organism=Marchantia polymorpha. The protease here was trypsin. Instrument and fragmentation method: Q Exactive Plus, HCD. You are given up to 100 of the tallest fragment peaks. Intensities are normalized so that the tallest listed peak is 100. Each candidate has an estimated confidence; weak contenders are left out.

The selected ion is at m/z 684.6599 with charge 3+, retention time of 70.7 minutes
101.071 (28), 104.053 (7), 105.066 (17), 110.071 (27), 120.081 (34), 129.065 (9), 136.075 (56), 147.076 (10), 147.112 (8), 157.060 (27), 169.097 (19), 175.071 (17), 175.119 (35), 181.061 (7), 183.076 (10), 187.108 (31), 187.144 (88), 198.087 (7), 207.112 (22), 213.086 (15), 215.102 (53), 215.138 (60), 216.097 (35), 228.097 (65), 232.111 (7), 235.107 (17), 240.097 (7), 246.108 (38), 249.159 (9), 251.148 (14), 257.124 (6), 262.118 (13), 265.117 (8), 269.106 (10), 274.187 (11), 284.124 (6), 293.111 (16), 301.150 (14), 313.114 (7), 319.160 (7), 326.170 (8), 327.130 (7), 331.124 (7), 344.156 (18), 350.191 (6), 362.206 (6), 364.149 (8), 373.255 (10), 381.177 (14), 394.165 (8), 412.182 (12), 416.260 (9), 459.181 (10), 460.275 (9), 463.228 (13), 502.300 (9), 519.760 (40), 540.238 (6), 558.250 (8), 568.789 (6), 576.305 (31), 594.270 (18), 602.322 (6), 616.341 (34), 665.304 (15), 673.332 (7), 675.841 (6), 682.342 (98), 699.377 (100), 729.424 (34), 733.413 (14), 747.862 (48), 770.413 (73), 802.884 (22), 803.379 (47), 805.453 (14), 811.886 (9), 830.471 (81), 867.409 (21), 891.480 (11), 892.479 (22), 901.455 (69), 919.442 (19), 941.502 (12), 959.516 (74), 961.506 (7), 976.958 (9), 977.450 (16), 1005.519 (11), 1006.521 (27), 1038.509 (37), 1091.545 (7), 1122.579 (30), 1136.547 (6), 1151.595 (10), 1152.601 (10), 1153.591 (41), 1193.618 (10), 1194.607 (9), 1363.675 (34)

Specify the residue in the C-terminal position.
It is arginine (R).

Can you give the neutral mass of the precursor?
Mass (neutral) 2050.958 Da, computed as (m/z − 1.00728) × 3.

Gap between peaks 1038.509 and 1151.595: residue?
A difference of 113.086 is observed; it matches leucine or isoleucine (L/I), residue mass 113.084.

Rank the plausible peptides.
VDSQQMPDIHMAPGELQR
Match probability: 99%
Competing matches: none

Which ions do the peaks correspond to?
175.119: y1+
416.260: y3+
602.322: y5+
699.377: y6+
350.191: y6++
770.413: y7+
901.455: y8+
1038.509: y9+
519.760: y9++
1151.595: y10+
576.305: y10++
1363.675: y12+
682.342: y12++
747.862: y13++
811.886: y14++
919.442: y16++
976.958: y17++
215.102: b2+
558.250: b5+
673.332: y12-H2O++
802.884: y14-H2O++
803.379: y14-NH3++
867.409: y15-NH3++
284.124: b3-H2O+
412.182: b4-H2O+
540.238: b5-H2O+
187.108: a2+
313.114: int. DSQ-H2O
326.170: int. PDI
331.124: int. DSQ
344.156: int. SQQ
459.181: int. DSQQ
463.228: int. PDIH
594.270: int. PDIHM
665.304: int. PDIHMA
101.071: Imm-Q
104.053: Imm-M
110.071: Imm-H
1152.601: y10+ isotope
Probably mixed in: TLFNSASSVALEK [z=2] - y1+ 147.112, b2+ 215.138, b3+ 362.206, y4+ 460.275, y9+ 891.480, y10+ 1005.519